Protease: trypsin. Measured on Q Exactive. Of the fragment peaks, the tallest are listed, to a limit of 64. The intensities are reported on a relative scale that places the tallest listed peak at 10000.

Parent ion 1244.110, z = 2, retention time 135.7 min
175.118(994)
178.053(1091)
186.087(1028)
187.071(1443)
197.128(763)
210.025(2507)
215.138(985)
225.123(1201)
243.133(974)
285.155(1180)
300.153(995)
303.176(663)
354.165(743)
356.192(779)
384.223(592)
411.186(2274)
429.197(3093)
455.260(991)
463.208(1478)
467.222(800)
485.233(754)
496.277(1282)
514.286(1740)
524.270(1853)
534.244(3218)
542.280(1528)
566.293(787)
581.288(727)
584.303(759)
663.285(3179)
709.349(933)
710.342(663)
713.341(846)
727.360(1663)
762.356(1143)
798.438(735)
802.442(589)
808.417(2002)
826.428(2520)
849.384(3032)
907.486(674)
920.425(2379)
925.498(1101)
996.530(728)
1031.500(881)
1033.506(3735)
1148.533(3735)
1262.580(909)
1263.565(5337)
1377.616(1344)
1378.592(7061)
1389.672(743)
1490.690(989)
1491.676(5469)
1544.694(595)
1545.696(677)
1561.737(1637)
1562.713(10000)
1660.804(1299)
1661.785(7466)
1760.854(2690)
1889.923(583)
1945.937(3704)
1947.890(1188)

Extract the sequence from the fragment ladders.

For the precursor at m/z 1244.110 in charge state 2+, the neutral mass is 2486.205 Da.

Here is the y series, read from the C-terminus and starting from water plus a proton (19.018):
y1 175.118: +156.100 = R
y2 303.176: +128.058 = Q
y3 463.208: +160.032 = C(+57.02)
y4 534.244: +71.036 = A
y5 663.285: +129.041 = E
y6 762.356: +99.071 = V
y7 849.384: +87.028 = S
y8 920.425: +71.041 = A
y9 1033.506: +113.081 = L/I
y10 1148.533: +115.027 = D
y11 1263.565: +115.032 = a gap consistent with D
y12 1378.592: +115.027 = D
y13 1491.676: +113.084 = L/I
y14 1562.713: +71.037 = A
y15 1661.785: +99.072 = V
y16 1760.854: +99.069 = V
y18 1945.937: +185.083 = a gap (could be A + N, or G + Q, in either order)
The last y ion falls 541.28 short of MH+, which corresponds to a stretch that the mass alone does not identify

Reading from the N-terminal end, the b series starts at a proton (1.007):
b2 243.133: +242.126 = a gap (could be E + L/I, or K + N, in either order)
b(n) 429.197: +186.064 = a gap (could be W, or A + D, or E + G, in either order)
b(n) 542.280: +113.083 = L/I
b(n) 727.360: +185.080 = a gap (could be A + N, or G + Q, in either order)
b(n) 826.428: +99.068 = V
b(n) 925.498: +99.070 = V
b(n) 996.530: +71.032 = A

That gives [242.126][186.064]L[185.080]VVALD[115.032]DLASVEAC(+57.02)QR; these steps do not settle the rest. Read L as L or I.

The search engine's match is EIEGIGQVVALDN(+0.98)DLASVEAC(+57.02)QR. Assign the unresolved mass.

242.126 = EI (calculated 242.127)
186.064 = EG (calculated 186.064)
185.080 = GQ (calculated 185.080)
115.032 = N(+0.98) (calculated 115.027)
Total: 2486.196 Da calculated, 2486.205 Da from the precursor.

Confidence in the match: near certain
Peak identities: 1562.71 [y14]; 1661.79 [y15]; 1378.59 [y12]; 1491.68 [y13]; 1263.57 [y11]; 1033.51 [y9]; 1148.53 [y10]; 1945.94 [y18]; 534.24 [y4]; 663.29 [y5]; 429.20 [b4]; 849.38 [y7]; 1760.85 [y16]; 826.43 [b8]; 920.43 [y8]; 411.19 [b4-H2O]; 808.42 [b8-H2O]; 524.27 [b5-H2O]; 514.29 [a5]; 727.36 [b7]; 542.28 [b5]; 463.21 [y3]; 187.07 [EG internal]; 225.12 [b2-H2O]; 285.16 [GQV internal]; 762.36 [y6]; 925.50 [b9]; 186.09 [GQ internal]; 300.15 [IEG internal]; 175.12 [y1]; 215.14 [a2]; 243.13 [b2]; 709.35 [b7-H2O]; 356.19 [GIGQ internal]; 354.17 [b3-H2O]; 798.44 [a8]; 996.53 [b10]; 581.29 [b6-H2O]; 1545.70 [y14-NH3]; 907.49 [b9-H2O]; 710.34 [b7-NH3]; 303.18 [y2]; 1544.69 [y14-H2O]; 384.22 [GQVV internal]